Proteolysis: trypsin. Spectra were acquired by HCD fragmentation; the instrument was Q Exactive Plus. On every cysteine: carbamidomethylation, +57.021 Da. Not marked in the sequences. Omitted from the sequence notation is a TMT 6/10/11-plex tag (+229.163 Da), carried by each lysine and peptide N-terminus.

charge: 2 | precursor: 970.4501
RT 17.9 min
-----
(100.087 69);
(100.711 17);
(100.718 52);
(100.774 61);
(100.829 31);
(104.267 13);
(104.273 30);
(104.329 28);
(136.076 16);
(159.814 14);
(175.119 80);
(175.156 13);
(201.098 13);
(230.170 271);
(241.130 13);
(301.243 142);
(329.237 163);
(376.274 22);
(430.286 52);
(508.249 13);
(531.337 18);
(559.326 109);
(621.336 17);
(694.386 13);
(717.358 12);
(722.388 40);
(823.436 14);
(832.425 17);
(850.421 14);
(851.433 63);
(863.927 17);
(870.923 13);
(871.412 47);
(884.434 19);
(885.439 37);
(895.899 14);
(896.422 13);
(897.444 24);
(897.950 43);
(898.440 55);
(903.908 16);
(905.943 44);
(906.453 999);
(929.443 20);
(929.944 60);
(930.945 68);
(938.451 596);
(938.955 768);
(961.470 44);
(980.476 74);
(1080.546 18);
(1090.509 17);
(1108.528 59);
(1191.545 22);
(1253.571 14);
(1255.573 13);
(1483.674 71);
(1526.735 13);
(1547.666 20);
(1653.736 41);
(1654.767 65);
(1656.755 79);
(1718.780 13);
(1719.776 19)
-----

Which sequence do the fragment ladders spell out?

From precursor m/z 970.4501 and charge 2+, the neutral mass comes to 1938.886 Da.

b ions, from the N-terminus, starting at a proton (1.007):
b1 329.237: +328.230 = V with the terminal +229.16
b2 430.286: +101.049 = T
b3 559.326: +129.040 = E
b4 722.388: +163.062 = Y
b5 851.433: +129.045 = E
b6 980.476: +129.043 = E
b7 1108.528: +128.052 = Q
b8 1255.573: +147.045 = M(+15.99)
From the last b ion up to MH+ less water: 666.31 = an unassigned stretch

Combined: VTEYEEQM[Oxidation](666.31 Da). These steps give only the mass of each gap.

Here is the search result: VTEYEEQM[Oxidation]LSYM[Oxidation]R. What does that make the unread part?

666.31 Da is LSYM[Oxidation]R, whose residues add up to 666.316.
Total: 1938.891 Da calculated, 1938.886 Da from the precursor.

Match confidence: 99%
Explained peaks: 938.955 precursor-CH4SO²⁺ isotope; 938.451 precursor-CH4SO²⁺; 230.170 tag ion; 329.237 b1; 301.243 a1; 559.326 b3; 175.119 y1; 980.476 b6; 851.433 b5; 1108.528 b7; 430.286 b2; 722.388 b4; 1547.666 y12-CH4SO; 531.337 a3; 621.336 y5-CH4SO; 1090.509 b7-H2O; 136.076 imm(Y); 823.436 a5; 896.422 y7-CH4SO; 508.249 y4-CH4SO; 1255.573 b8